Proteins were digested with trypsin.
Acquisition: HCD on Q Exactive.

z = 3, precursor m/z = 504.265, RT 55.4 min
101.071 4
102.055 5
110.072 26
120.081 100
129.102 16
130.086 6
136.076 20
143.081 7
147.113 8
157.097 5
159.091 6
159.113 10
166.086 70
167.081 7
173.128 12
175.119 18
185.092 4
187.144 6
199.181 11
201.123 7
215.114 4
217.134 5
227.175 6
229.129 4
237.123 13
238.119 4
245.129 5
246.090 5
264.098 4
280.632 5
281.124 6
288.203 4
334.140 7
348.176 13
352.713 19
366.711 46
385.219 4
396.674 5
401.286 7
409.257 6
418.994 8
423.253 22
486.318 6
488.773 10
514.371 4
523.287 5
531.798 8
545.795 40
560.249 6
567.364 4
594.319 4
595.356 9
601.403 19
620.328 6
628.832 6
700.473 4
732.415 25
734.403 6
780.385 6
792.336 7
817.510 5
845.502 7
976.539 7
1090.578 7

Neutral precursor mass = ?
(m/z − 1.00728) × 3 = 1509.773 Da.

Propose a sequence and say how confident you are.
VERPIHIMNPSAF (very strong, 99%)

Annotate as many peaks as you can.
102.055 Imm-E, 110.072 Imm-H, 120.081 Imm-F, 157.097 PS-CO internal, 166.086 y1, 167.081 PS-H2O internal, 185.092 PS internal, 201.123 a2, 237.123 y2, 246.090 MN internal, 366.711 b6^2, 385.219 b3, 423.253 b7^2, 488.773 b8^2, 545.795 b9^2, 567.364 a5, 594.319 b10^2, 595.356 b5, 628.832 b11-H2O^2, 732.415 b6, 845.502 b7, 976.539 b8, 1090.578 b9

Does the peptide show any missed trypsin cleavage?
Missed sites: 0.